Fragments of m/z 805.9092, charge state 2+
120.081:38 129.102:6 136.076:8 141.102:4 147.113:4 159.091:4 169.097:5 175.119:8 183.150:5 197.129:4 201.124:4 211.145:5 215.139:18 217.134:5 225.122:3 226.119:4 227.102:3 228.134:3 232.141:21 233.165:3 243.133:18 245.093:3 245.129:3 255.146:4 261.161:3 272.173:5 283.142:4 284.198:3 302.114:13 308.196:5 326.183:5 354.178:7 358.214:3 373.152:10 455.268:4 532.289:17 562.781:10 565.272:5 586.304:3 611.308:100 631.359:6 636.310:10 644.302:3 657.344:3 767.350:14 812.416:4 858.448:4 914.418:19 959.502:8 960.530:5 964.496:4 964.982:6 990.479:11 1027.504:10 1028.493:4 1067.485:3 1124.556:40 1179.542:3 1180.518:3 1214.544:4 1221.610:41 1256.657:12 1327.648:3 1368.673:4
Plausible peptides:
  ELFPPLFMAAFDGR	very strong, 99%
Molecular formula: C77H111N17O19S; Intensity explained: 66%; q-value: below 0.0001; Species: Homo sapiens; Stretches of unproven order: E1-L2, A10-D12
Peak labels:
120.081 38 F immonium
129.102 6 n/a
136.076 8 n/a
141.102 4 n/a
147.113 4 n/a
159.091 4 n/a
169.097 5 n/a
175.119 8 y1
183.150 5 internal-PL-CO
197.129 4 n/a
201.124 4 n/a
211.145 5 internal-PL
215.139 18 a2
217.134 5 internal-FP-CO
225.122 3 b2-H2O
226.119 4 n/a
227.102 3 n/a
228.134 3 n/a
232.141 21 y2
233.165 3 internal-LF-CO
243.133 18 b2
245.093 3 n/a
245.129 3 internal-FP
255.146 4 n/a
261.161 3 internal-LF
272.173 5 n/a
283.142 4 n/a
284.198 3 n/a
302.114 13 n/a
308.196 5 internal-PPL
326.183 5 n/a
354.178 7 n/a
358.214 3 internal-LFP
373.152 10 n/a
455.268 4 internal-LFPP
532.289 17 n/a
562.781 10 y10++
565.272 5 y5
586.304 3 internal-PPLFM
611.308 100 y11++
631.359 6 n/a
636.310 10 y6
644.302 3 n/a
657.344 3 internal-PPLFMA
767.350 14 y7
812.416 4 n/a
858.448 4 n/a
914.418 19 y8
959.502 8 n/a
960.530 5 n/a
964.496 4 n/a
964.982 6 n/a
990.479 11 n/a
1027.504 10 y9
1028.493 4 n/a
1067.485 3 n/a
1124.556 40 y10
1179.542 3 n/a
1180.518 3 n/a
1214.544 4 n/a
1221.610 41 y11
1256.657 12 n/a
1327.648 3 n/a
1368.673 4 y12

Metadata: The sample was prepared from Homo sapiens. Recorded for this sample: material: anti-Flag immunoprecipitate from whole-cell lysate; extract: Flag affinity pull-down, SDS-PAGE gel bands. The digest was prepared with trypsin. Peptides were fragmented with HCD and the spectra were recorded on Q Exactive HF.